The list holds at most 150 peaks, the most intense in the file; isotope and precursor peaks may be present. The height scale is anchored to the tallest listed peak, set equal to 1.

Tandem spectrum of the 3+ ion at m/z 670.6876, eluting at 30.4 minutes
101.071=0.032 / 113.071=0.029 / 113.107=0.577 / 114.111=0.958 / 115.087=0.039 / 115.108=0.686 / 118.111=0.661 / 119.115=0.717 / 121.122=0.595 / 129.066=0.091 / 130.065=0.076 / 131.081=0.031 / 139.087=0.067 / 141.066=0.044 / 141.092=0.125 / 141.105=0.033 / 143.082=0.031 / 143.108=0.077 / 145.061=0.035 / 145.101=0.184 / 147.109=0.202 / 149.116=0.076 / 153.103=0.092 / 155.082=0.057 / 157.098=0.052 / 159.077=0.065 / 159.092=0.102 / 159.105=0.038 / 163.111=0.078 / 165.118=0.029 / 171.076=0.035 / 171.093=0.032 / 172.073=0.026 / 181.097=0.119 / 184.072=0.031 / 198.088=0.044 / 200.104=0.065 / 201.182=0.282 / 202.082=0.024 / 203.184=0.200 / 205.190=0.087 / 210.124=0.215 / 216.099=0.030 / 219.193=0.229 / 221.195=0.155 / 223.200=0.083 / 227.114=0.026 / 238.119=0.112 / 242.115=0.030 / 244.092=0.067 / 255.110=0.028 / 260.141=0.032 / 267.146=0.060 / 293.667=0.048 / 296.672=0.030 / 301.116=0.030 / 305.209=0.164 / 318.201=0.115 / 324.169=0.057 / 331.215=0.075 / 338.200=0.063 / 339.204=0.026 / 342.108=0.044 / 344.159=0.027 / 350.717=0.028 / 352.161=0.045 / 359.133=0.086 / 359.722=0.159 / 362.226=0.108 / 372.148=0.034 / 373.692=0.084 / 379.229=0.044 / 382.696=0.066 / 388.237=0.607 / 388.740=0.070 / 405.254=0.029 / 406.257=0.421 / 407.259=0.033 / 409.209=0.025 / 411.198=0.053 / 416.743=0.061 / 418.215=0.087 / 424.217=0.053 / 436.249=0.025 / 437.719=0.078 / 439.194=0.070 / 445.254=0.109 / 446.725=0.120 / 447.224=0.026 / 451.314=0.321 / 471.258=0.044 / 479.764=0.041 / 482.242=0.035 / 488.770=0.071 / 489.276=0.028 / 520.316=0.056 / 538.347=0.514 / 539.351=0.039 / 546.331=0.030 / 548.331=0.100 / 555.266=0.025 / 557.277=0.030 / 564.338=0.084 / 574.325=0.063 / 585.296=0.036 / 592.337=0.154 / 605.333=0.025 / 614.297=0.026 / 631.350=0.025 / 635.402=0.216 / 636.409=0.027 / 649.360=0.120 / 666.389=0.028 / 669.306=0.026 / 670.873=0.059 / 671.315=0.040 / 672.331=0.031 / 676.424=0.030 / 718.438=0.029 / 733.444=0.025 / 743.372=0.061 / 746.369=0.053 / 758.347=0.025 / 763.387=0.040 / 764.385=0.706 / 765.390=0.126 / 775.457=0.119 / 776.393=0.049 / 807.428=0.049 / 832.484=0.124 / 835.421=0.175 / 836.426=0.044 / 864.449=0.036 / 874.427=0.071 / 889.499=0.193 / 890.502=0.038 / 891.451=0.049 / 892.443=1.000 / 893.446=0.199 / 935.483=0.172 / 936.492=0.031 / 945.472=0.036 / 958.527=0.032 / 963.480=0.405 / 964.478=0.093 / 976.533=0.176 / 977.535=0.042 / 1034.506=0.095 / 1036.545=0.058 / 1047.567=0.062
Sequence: (itraq8)-TWGDAGAASGGGT(-h2o)PSK(itraq8)
Match confidence: very likely
Chemical formula: C73[13C]14H136N24[15N]2O28
Error: -0.9 ppm
Matched intensity: 73%
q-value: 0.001
Observed mass: 2009.041 Da
Residues the ladder does not order: none
Fragment assignments: y1 = 451.314, y2 = 538.347, y3 = 635.402, y3^2 = 318.201, y4 = 718.438, y4^2 = 359.722, y5 = 775.457, y5^2 = 388.237, y6 = 832.484, y6^2 = 416.743, y7 = 889.499, y7^2 = 445.254, y8 = 976.533, y8^2 = 488.770, y9 = 1047.567, b1 = 406.257, b2 = 592.337, b3 = 649.360, b4 = 764.385, b5 = 835.421, b6 = 892.443, b7 = 963.480, b8 = 1034.506, y4-H2O^2 = 350.717, y5-H2O^2 = 379.229, y7-H2O^2 = 436.249, y8-H2O = 958.527, y8-H2O^2 = 479.764, b2-H2O = 574.325, b3-H2O = 631.350, b4-H2O = 746.369, b6-H2O = 874.427, b7-H2O = 945.472, a2 = 564.338, a5 = 807.428, a6 = 864.449, a7 = 935.483, int. AG-CO = 101.071, int. GT(-h2o)-CO = 113.071, int. AA-CO = 115.087, int. AG = 129.066, int. AS-CO = 131.081, int. GT(-h2o) = 141.066, int. AA = 143.082, int. SG = 145.061, int. T(-h2o)P-CO = 153.103, int. AS = 159.077, int. GGG = 172.073, int. T(-h2o)P = 181.097, int. SGG-H2O = 184.072, int. GGT(-h2o) = 198.088, int. AGA = 200.104, int. SGG = 202.082, int. GT(-h2o)P = 238.119, int. GDA = 244.092, int. WGD = 359.133, imm W = 159.092, intact tag = 305.209, reporter ion = 113.107, reporter ion = 114.111, reporter ion = 115.108, reporter ion = 118.111, reporter ion = 119.115, reporter ion = 121.122, y5^2 isotope = 388.740, b1 isotope = 407.259, y8^2 isotope = 489.276, y2 isotope = 539.351, y3 isotope = 636.409, b4 isotope = 765.390, b5 isotope = 836.426, y7 isotope = 890.502, b6 isotope = 893.446, a7 isotope = 936.492, b7 isotope = 964.478, y8 isotope = 977.535

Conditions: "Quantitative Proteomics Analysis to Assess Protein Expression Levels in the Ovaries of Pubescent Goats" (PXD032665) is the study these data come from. The specimen is from Capra hircus. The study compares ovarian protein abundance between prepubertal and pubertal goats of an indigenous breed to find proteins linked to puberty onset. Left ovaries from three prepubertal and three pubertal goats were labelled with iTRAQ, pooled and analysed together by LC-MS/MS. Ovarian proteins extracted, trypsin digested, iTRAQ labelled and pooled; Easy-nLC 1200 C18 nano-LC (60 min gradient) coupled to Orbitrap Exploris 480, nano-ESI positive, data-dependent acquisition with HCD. Recorded for this sample: strain: Anhui white goat; material: ovary; itraq mix: prepubertal and pubertal ovaries. The protease here was trypsin.